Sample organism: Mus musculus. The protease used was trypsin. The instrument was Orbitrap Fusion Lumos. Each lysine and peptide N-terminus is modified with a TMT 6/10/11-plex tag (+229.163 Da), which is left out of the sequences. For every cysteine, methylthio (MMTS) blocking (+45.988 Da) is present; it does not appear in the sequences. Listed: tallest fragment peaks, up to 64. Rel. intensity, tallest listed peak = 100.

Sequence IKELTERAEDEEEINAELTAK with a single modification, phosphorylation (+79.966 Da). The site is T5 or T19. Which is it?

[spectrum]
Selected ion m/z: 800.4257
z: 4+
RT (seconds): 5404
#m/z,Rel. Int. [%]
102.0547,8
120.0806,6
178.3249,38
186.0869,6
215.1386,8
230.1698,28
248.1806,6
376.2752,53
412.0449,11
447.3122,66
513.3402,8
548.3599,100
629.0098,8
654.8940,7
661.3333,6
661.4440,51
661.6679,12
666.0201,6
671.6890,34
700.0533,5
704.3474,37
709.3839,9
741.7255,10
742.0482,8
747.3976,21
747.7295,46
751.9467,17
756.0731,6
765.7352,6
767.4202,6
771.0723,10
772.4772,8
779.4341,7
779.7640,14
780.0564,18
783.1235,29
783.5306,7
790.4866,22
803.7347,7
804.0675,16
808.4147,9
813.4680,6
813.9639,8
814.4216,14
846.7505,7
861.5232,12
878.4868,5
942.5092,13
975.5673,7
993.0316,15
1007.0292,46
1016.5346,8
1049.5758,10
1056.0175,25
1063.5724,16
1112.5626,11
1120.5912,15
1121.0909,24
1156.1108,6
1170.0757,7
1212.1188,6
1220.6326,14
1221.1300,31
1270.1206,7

Compatible with y3 at 548.3599, y4 at 661.4440 and b13+++ at 704.3474: T5. Not compatible: T19. IKELT[+79.9663]ERAEDEEEINAELTAK, with T5 as the site.

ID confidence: almost certain, 99%
Peak labels: 548.3599 y3; 447.3122 y2; 376.2752 y1; 661.4440 y4; 1007.0292 b13-H3PO4++; 704.3474 b13+++; 1221.1300 b17-H3PO4++ 13C; 230.1698 intact tag; 1056.0175 b13++; 1121.0909 b15-H3PO4++ 13C; 790.4866 y5; 780.0564 b15+++; 1063.5724 b14-H3PO4++; 804.0675 b16+++ 13C; 1120.5912 b15-H3PO4++; 1220.6326 b17-H3PO4++; 942.5092 b12-H3PO4++; 661.6679 b12+++ 13C; 861.5232 y6; 1112.5626 b14++; 772.4772 y5-H2O; 742.0482 b14+++; 513.3402 b5-H3PO4++; 813.9639 b10-H3PO4++ 13C; 215.1386 int(LT); 102.0547 immonium E; 803.7347 b16+++; 846.7505 b17+++; 975.5673 y7; 813.4680 b10-H3PO4++; 186.0869 int(NA); 661.3333 b12+++; 1156.1108 b16-H3PO4++